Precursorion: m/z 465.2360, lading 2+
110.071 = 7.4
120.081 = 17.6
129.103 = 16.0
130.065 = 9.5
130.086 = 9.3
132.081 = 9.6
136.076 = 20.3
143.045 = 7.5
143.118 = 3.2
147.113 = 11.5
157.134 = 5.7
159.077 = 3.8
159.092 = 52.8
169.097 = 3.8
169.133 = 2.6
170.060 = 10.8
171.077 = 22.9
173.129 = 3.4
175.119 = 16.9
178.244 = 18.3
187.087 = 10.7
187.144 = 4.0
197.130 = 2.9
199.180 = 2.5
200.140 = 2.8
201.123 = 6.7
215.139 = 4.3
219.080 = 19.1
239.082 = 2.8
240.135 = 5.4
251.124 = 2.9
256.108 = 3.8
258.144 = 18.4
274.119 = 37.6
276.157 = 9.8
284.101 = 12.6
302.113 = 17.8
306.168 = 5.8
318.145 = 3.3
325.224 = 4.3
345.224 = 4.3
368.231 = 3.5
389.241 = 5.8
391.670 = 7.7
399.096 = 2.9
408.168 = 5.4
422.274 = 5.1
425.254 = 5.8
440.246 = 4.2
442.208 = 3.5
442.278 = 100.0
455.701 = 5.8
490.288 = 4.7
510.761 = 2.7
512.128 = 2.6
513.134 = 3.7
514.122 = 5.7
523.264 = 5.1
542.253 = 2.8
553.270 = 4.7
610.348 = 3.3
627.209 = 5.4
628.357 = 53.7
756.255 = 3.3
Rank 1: DWWPAVR, probability 95%
Modified residues: none
Elemental formula: C45H60N12O10
Precursor error: +2.1 ppm
Neutral mass: 928.457 Da
Interpreted peaks: 159.092 -> Imm-W, 169.097 -> int. PA, 175.119 -> y1, 274.119 -> a2, 284.101 -> b2-H2O, 302.113 -> b2, 306.168 -> y5-NH3^2+, 345.224 -> y3, 425.254 -> y4-NH3, 442.278 -> y4, 628.357 -> y5

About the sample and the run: Taxon: Moorella thermoacetica ATCC 39073. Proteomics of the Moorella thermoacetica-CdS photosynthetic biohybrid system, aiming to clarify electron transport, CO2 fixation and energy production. Sample conditions: strain: ATCC 39073. Protease for the digest: trypsin. The peptide ions were fragmented by HCD; the mass spectrometer was Orbitrap Fusion Lumos.